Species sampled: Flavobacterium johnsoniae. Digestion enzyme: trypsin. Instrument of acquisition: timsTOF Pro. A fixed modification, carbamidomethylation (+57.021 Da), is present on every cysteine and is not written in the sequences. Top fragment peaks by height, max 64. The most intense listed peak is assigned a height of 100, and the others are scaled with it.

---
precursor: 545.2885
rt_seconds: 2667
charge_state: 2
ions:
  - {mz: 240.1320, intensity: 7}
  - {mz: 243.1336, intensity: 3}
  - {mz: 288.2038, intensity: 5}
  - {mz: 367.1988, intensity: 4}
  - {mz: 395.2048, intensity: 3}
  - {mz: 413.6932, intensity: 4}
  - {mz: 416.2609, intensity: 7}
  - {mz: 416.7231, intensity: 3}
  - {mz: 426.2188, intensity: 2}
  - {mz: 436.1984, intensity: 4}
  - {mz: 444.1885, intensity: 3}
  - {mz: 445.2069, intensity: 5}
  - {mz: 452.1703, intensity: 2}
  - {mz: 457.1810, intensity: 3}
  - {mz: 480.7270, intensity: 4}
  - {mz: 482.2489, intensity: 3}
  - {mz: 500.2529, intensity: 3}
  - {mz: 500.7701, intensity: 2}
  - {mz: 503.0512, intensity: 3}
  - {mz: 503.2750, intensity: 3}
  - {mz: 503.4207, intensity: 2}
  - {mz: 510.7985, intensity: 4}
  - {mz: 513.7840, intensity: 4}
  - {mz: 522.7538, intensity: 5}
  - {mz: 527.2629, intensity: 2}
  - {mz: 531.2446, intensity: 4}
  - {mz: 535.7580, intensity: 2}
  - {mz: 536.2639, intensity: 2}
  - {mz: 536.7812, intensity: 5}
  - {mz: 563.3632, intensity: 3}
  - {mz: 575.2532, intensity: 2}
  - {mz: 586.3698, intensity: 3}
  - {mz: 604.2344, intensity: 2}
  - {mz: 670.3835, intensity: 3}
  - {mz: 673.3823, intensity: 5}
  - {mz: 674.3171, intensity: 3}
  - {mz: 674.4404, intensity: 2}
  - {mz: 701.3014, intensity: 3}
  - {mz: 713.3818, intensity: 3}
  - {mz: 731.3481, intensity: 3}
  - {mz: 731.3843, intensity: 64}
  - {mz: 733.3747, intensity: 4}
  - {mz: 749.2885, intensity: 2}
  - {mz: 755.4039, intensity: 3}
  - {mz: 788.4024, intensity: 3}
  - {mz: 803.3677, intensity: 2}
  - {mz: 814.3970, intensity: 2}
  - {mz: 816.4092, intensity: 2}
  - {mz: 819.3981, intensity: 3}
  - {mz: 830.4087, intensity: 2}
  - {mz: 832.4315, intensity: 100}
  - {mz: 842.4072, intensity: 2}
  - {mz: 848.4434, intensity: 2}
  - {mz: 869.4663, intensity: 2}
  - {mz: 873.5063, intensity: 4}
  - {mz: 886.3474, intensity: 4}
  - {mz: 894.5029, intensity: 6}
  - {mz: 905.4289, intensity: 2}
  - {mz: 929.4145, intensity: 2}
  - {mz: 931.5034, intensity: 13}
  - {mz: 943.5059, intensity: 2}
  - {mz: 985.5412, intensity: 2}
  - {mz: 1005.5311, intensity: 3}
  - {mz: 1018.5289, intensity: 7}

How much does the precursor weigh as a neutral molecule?
The neutral mass is 1088.562 Da, from (m/z − 1.00728) × 2.

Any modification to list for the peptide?
None.

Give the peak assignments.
{"y2": 288.2038, "y3": 416.2609, "y5": 731.3843, "y6": 832.4315, "y6 2+": 416.7231, "y7": 931.5034, "y8": 1018.5289, "b6": 674.3171, "y5-H2O": 713.3818, "y8-H2O 2+": 500.7701, "b3-H2O": 240.1320, "b5-H2O": 527.2629, "parent-NH3 2+": 536.7812, "internal-WEQ": 444.1885}

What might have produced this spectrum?
ASVTWEQIR (firm, 99%)

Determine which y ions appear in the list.
y2, y3, y5, y6, y7 and y8.

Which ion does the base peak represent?
Peak at m/z 832.4315, assigned y6: the last 6 residues (TWEQIR), charge 1+.